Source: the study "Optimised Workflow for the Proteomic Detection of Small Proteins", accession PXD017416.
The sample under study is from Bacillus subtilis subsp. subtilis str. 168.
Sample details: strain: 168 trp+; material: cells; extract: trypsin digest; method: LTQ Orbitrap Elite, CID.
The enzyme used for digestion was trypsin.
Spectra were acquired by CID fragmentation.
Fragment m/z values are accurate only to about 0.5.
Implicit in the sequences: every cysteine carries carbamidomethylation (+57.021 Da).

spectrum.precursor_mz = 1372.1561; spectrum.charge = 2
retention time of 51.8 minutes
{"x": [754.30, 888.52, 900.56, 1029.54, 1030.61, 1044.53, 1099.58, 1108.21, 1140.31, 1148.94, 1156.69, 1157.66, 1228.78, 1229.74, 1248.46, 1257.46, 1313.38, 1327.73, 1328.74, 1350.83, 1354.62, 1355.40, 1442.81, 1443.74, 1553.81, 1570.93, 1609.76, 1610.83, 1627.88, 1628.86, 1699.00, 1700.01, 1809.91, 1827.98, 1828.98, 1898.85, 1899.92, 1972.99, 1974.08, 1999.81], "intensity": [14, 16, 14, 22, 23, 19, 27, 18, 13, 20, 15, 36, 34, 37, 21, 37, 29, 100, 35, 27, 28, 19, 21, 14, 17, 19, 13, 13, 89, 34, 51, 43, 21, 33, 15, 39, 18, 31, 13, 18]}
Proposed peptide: TEAQVQSTAEAGQDVAKEEQAQEPAK
Conf.: 99%
Formula: C112H183N33O47
Calculated monoisotopic mass: 2742.2944 Da
Matched intensity: 75%
Bonds covered: 14 of 25
Protein match: Dihydrolipoyllysine-residue acetyltransferase component of pyruvate dehydrogenase complex (pdhC, P21883)
Position in protein: 97-122
Species: Bacillus subtilis
Measured neutral mass: 2742.298 Da
Stretches of unproven order: T1-E2, A3-V5, Q6-T8, Q20-K26
Annotated peaks: 888.52 is a9+, 900.56 is y8+, 1029.54 is y9+, 1099.58 is b11-NH3+, 1108.21 is y21++, 1156.69 is b12-NH3+, 1157.66 is y10+, 1228.78 is y11+, 1257.46 is y24++, 1327.73 is y12+, 1328.74 is y12+ isotope, 1442.81 is y13+, 1443.74 is y13+ isotope, 1553.81 is y14-NH3+, 1570.93 is y14+, 1609.76 is y15-H2O+, 1627.88 is y15+, 1628.86 is y15+ isotope, 1699.00 is y16+, 1700.01 is y16+ isotope, 1809.91 is y17-H2O+, 1827.98 is y17+, 1828.98 is y17+ isotope, 1898.85 is y18+, 1899.92 is y18+ isotope, 1972.99 is b19+, 1974.08 is b19+ isotope